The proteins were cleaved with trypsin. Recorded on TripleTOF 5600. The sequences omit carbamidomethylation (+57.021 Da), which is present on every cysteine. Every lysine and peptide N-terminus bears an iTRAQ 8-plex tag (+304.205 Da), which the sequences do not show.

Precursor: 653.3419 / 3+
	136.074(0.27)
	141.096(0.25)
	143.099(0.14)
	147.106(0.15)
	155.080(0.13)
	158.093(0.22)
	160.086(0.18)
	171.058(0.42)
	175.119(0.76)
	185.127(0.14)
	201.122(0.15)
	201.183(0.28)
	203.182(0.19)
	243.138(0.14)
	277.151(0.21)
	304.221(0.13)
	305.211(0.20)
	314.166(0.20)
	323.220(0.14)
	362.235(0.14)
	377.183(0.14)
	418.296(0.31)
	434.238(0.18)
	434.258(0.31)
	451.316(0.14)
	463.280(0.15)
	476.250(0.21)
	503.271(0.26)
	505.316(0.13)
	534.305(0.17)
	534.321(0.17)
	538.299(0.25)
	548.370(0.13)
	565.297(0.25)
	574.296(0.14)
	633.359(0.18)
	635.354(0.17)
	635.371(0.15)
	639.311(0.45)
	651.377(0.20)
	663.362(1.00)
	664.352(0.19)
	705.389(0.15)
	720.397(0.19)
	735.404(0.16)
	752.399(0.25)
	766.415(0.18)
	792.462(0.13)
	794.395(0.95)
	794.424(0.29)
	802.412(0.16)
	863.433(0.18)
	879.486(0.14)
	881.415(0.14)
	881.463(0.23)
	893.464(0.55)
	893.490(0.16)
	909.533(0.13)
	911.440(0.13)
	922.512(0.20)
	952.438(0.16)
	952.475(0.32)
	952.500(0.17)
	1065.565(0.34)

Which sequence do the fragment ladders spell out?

Converting the precursor at m/z 653.3419 (3+) to neutral mass gives 1957.004 Da.

Reading the y ions from the C-terminus, with water plus a proton (19.018) as the start:
y1 175.119: +156.101 = R
y3 377.183: +202.064 = a gap that may be A + M, or D + S (this step gives no order)
y4 476.250: +99.067 = V
y5 639.311: +163.061 = Y
y6 752.399: +113.088 = L/I
y8 952.475: +200.076 = a gap that may be A + E (this step gives no order)
y9 1065.565: +113.090 = L/I
MH+ - last y ion: 892.45 = an unassigned stretch

b series | from N-terminus | start H+ (1.007):
b1 362.235: +361.228 = G with the terminal +304.21
b2 463.280: +101.045 = T
b3 534.321: +71.041 = A
b4 663.362: +129.041 = E
b5 794.395: +131.033 = M
b6 893.464: +99.069 = V

From these steps alone: GTAEMVL[gap 200.076]LYV[gap 202.064]R. L = Leu or Ile.

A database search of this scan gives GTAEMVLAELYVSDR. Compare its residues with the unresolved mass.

Gap 200.076 -> AE (200.080)
Gap 202.064 -> SD (202.059)
Whole peptide: calculated 1957.013 Da, measured 1957.004.

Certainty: very high, 99%
Fragment assignments:
y1	175.119
y3	377.183
y4	476.250
y5	639.311
y6	752.399
y8	952.475
y9	1065.565
b1	362.235
b2	463.280
b3	534.321
b4	663.362
b5	794.395
b6	893.464
y1-NH3	158.093
y7-H2O	863.433
y10-NH3++	574.296
a4	635.371
LA internal	185.127
imm(Y)	136.074
whole tag	305.211